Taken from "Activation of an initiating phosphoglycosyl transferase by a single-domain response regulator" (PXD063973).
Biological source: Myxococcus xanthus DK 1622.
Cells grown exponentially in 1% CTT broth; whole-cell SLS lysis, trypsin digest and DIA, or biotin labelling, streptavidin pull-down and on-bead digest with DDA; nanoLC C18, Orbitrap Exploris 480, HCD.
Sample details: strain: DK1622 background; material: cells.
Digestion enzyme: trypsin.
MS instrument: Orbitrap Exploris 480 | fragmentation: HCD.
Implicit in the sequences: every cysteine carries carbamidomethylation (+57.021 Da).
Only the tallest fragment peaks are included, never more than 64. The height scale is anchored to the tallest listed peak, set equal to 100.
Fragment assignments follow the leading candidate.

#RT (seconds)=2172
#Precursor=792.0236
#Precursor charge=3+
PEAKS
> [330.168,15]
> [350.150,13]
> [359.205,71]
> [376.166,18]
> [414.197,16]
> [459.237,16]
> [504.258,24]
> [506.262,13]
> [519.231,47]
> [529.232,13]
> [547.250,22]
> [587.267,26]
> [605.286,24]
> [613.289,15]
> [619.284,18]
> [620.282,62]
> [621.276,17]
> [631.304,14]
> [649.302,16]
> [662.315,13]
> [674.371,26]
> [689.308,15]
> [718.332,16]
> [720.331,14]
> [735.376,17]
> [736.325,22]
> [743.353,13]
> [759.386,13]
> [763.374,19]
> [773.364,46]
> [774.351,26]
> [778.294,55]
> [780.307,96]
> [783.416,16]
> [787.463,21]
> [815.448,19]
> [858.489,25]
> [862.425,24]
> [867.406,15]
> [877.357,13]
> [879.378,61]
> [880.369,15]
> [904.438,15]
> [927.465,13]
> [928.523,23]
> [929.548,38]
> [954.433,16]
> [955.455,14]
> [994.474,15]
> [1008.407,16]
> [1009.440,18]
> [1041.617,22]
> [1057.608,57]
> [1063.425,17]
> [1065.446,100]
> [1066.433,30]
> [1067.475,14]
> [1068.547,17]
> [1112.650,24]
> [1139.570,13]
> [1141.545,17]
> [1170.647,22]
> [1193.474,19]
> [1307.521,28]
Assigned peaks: 330.168 b3, 350.150 internal FAM, 359.205 y3, 414.197 internal QGEV, 519.231 y4, 587.267 b6-H2O, 605.286 b6, 620.282 y5, 718.332 b7-H2O, 736.325 b7, 780.307 y6, 879.378 y7, 954.433 b9, 1008.407 y8, 1065.446 y9, 1193.474 y10, 1307.521 y11
Suggested sequence: SLEGFAMFALNQGEVCTCPSR (secure)
Elemental formula: C100H156N28O33S3
Calculated monoisotopic mass: 2373.0552 Da
Precursor error: -2.6 ppm
Share of listed intensity explained: 40%
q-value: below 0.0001
From protein: Aldehyde dehydrogenase family protein (MXAN_5040, Q1D2C8)
Taxon: Myxococcus xanthus
Measured neutral mass: 2373.049 Da
Order not fixed by the main ion series: S1-E3, G4-A6, F8-A9, P19-R21